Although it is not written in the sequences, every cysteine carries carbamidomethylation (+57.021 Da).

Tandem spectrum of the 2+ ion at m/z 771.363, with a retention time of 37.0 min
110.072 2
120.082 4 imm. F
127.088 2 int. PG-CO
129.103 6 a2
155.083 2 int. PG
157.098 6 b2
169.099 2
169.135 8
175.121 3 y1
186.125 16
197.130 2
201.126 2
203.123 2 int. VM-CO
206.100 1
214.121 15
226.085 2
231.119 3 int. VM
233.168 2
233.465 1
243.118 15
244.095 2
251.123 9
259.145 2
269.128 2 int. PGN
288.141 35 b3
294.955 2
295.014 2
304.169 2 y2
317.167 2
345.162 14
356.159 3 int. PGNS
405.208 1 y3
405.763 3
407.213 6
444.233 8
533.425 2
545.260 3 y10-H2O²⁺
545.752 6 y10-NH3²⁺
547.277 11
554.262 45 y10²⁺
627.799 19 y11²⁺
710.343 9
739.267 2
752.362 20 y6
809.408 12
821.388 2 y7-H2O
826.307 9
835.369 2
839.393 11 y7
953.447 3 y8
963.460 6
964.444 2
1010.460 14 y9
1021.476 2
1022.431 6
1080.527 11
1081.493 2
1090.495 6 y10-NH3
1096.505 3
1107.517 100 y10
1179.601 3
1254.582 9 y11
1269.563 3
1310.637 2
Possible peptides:
1) GVMFPGNSPSYTER	99%
PTMs: none
Chemical formula: C67H100N18O22S
Backbone bonds with an ion: 10 of 13
Protein: Serine/threonine-protein phosphatase 4 regulatory subunit 2 (PPP4R2, Q9NY27)
Residues: 152-165
Species: Homo sapiens
Order taken from the database: G1-V2, P9-Y11

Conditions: The sample was taken from Homo sapiens. Precursor fragmentation: HCD.